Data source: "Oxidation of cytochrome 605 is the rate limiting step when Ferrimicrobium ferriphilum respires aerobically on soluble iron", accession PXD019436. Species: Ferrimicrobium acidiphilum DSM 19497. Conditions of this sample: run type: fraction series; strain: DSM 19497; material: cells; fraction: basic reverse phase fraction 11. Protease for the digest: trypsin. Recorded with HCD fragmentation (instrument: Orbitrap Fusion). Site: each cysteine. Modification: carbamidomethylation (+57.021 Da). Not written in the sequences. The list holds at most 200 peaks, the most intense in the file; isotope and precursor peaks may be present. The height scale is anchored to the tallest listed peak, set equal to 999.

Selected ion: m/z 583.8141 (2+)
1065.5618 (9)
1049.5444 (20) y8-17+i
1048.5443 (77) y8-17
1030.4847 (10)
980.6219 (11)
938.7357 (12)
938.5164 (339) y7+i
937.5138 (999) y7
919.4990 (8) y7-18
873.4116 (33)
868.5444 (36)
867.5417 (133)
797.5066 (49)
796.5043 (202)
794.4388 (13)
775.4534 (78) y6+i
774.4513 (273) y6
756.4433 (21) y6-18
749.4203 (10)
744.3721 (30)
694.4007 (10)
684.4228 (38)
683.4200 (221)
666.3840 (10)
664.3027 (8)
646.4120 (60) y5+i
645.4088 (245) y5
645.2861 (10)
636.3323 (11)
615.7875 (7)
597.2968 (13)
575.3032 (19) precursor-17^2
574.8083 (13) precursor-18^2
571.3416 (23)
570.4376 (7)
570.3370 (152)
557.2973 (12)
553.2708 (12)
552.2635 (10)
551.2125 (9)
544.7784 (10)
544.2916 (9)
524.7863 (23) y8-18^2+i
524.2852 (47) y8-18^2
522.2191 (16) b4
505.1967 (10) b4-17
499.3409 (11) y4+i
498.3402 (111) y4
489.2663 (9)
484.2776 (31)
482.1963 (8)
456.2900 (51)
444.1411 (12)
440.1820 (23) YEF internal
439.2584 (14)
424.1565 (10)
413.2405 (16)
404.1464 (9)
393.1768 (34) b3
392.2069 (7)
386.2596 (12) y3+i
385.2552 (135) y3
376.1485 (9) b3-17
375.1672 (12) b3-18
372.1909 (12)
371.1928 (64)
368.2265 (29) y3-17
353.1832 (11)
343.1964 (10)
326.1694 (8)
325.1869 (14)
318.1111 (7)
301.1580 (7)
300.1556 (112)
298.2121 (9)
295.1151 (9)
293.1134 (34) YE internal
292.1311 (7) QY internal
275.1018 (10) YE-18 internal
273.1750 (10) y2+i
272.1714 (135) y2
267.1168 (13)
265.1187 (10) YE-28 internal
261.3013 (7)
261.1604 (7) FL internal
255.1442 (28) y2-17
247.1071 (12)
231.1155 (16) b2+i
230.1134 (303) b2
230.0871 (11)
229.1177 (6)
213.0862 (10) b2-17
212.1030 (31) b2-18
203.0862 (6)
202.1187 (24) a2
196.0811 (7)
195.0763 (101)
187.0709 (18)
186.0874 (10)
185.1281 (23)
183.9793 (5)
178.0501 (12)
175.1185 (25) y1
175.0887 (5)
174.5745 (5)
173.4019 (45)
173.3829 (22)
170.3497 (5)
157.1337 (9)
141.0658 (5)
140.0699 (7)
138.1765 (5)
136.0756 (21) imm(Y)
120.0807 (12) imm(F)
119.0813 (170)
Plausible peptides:
  TQYEFLLPR: 99%
Mods: none; Molecular formula: C55H83N13O15; Calculated monoisotopic mass: 1165.6132 Da; Error: +0.4 ppm; Cleavages seen: 7 of 8; Source protein: Tail assembly chaperone (FEAC_09140, A0A0D8FY62); Residues: 3-11; Species: Ferrimicrobium acidiphilum; Residues whose order the peaks leave open: T1-Q2
Likely also present: ADLALLNAPLR/2 at m/z 583.85, with b2 187.0709, b3 300.1556, b4 371.1928, y4 456.2900, b5 484.2776, y5 570.3370, y6 683.4200, y7 796.5043, y8 867.5417, y9 980.6219